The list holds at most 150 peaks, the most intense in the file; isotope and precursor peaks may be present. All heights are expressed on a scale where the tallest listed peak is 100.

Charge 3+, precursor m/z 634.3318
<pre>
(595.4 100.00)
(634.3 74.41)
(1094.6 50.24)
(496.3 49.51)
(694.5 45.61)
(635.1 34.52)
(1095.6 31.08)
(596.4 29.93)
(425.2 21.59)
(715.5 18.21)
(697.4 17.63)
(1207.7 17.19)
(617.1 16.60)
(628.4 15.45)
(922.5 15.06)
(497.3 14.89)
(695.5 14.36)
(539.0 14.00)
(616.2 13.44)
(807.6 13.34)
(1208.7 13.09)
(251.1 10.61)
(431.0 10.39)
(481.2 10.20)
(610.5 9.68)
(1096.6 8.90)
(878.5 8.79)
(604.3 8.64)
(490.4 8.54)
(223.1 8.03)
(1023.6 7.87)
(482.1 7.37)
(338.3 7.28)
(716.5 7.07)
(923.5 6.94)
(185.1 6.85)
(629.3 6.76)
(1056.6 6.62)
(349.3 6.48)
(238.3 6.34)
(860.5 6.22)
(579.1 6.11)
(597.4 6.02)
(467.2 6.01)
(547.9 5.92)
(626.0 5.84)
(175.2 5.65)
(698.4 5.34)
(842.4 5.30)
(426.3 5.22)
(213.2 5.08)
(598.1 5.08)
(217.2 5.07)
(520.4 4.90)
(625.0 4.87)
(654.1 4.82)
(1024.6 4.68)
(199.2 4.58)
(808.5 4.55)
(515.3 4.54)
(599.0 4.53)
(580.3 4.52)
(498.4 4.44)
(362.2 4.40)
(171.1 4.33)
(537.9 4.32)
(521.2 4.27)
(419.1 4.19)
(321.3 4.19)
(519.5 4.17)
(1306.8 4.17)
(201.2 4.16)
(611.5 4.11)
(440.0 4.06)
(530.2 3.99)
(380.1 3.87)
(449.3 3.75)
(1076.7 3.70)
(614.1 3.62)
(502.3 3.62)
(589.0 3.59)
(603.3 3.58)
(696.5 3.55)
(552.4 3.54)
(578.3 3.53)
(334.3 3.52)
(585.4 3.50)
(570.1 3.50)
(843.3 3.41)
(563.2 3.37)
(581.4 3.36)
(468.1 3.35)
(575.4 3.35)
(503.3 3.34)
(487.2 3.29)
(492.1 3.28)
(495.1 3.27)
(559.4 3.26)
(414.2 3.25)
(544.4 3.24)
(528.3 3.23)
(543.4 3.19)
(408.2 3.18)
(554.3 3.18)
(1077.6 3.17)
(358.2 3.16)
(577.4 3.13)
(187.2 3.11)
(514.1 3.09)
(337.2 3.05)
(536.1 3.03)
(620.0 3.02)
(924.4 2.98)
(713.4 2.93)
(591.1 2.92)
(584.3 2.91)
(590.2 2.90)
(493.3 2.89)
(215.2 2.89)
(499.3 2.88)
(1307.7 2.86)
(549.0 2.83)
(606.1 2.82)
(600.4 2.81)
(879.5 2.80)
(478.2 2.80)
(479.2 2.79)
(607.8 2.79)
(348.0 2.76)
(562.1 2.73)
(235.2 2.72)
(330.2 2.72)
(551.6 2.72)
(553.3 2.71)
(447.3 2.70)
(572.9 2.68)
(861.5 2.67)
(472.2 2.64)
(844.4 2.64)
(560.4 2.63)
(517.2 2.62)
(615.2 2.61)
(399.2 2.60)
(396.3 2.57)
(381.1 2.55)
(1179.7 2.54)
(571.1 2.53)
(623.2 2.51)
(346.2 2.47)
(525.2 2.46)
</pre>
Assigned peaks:
175.2	y1
223.1	a2
251.1	b2
338.3	y2
396.3	b3-H2O
414.2	b3
425.2	y3
426.3	y3 M+1
431.0	b7-H2O^2
490.4	b8^2
496.3	y4
515.3	b4
539.0	b9-H2O^2
577.4	y5-H2O
595.4	y5
596.4	y5 M+1
604.3	b10^2
610.5	b5-H2O
611.5	b5-H2O M+1
628.4	b5
629.3	b5 M+1
694.5	y6
695.5	y6 M+1
697.4	b6-H2O
698.4	b6-H2O M+1
715.5	b6
716.5	b6 M+1
807.6	y7
808.5	y7 M+1
860.5	b7-H2O
861.5	b7-H2O M+1
878.5	b7
879.5	b7 M+1
922.5	y8
923.5	y8 M+1
1023.6	y9
1024.6	y9 M+1
1094.6	b9
1095.6	b9 M+1
1207.7	b10
1208.7	b10 M+1
1306.8	b11
1307.7	b11 M+1
Sequence: HIYTISYTDLVVASYR
Estimated confidence: secure
Molecular formula: C88H133N21O26 | Theoretical neutral mass: 1899.9731 Da | Mass error: +0.3 ppm | Share of listed intensity explained: 54% | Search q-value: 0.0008

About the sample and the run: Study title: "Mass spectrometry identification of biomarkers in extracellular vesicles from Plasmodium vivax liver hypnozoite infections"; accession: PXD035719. Plasma-derived extracellular vesicles from P. vivax-infected liver-chimeric FRG huHep mice were profiled by proteomics. Mice were uninfected, infected by mosquito bite or intravenous sporozoites, and some were treated with MMV048, tafenoquine or DMSO to enrich latent hypnozoites. The aim is to find parasite proteins in EVs as hypnozoite biomarkers. Sample details: material: plasma extracellular vesicles. The protease used was trypsin. These are HCD spectra acquired on Orbitrap Fusion Lumos. Fragments were measured at unit resolution, so match them within 0.5 m/z.